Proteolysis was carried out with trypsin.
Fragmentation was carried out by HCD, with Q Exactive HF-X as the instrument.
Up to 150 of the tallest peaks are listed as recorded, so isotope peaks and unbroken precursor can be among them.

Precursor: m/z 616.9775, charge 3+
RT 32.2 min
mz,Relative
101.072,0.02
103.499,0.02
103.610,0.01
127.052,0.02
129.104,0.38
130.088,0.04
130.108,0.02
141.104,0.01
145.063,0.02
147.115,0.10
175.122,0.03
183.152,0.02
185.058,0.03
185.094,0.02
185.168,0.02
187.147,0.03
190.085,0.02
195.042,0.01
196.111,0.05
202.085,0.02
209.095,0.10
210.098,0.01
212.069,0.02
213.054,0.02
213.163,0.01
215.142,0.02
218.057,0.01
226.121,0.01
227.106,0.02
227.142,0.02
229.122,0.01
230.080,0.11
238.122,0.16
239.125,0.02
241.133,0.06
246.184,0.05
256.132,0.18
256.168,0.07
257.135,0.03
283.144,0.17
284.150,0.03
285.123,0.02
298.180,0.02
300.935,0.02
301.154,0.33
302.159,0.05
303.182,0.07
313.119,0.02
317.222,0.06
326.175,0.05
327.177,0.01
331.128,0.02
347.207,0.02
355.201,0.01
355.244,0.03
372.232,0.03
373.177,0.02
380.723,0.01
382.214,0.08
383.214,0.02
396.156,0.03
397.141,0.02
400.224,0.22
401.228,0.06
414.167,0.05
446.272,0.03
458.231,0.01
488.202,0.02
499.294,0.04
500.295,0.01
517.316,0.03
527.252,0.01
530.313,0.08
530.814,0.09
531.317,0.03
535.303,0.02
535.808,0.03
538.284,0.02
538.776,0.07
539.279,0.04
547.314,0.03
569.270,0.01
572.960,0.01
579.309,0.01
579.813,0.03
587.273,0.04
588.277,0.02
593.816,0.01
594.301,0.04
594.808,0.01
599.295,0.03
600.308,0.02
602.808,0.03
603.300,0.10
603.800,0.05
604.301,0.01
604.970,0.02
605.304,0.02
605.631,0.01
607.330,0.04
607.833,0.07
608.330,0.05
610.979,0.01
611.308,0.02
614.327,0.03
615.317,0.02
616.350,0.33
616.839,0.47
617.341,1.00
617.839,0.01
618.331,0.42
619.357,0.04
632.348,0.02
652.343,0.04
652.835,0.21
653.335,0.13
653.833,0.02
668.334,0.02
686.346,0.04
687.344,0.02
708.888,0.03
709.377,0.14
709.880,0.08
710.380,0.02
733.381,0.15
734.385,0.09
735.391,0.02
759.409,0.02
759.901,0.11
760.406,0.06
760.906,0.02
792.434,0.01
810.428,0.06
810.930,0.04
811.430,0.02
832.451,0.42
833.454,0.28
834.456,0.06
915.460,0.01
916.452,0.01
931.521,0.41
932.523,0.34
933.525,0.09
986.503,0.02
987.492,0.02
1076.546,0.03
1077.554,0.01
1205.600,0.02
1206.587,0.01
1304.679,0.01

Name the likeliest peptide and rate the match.
DNTTIVEGSGDKN[+0.9840]AVATR (98%)

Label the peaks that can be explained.
y(1) 175.122 | a(2) 202.085 | b(2)-H2O 212.069 | b(2)-NH3 213.054 | b(2) 230.080 | GDK internal 301.154 | GDK internal isotope 302.159 | b(3)-H2O 313.119 | b(3) 331.128 | y(3) 347.207 | VEGS internal 373.177 | y(7)++ 380.723 | b(4)-H2O 414.167 | y(4) 446.272 | y(9)-NH3++ 458.231 | y(5) 517.316 | b(5)-H2O 527.252 | y(11)++ 538.776 | y(11)++ isotope 539.279 | y(12)-H2O++ 594.301 | y(12)-H2O++ isotope 594.808 | y(12)++ 603.300 | y(12)++ isotope 603.800 | y(12)++ 2nd isotope 604.301 | prec-H2O+++ 610.979 | prec-NH3+++ 611.308 | y(6)-H2O 614.327 | y(6)-NH3 615.317 | y(6) 632.348 | y(13)++ 652.835 | y(13)++ isotope 653.335 | y(13)++ 2nd isotope 653.833 | y(14)++ 709.377 | y(14)++ isotope 709.880 | y(14)++ 2nd isotope 710.380 | y(15)++ 759.901 | y(15)++ isotope 760.406 | y(15)++ 2nd isotope 760.906 | y(16)++ 810.428 | y(16)++ isotope 810.930 | y(16)++ 2nd isotope 811.430 | y(9)-NH3 915.460 | y(11) 1076.546 | y(11) isotope 1077.554 | y(12) 1205.600

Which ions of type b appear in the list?
b2 and b3.

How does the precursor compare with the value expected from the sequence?
Error +13.3 ppm vs. calculated m/z 616.9693.

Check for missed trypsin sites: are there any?
It contains 1, located after K12.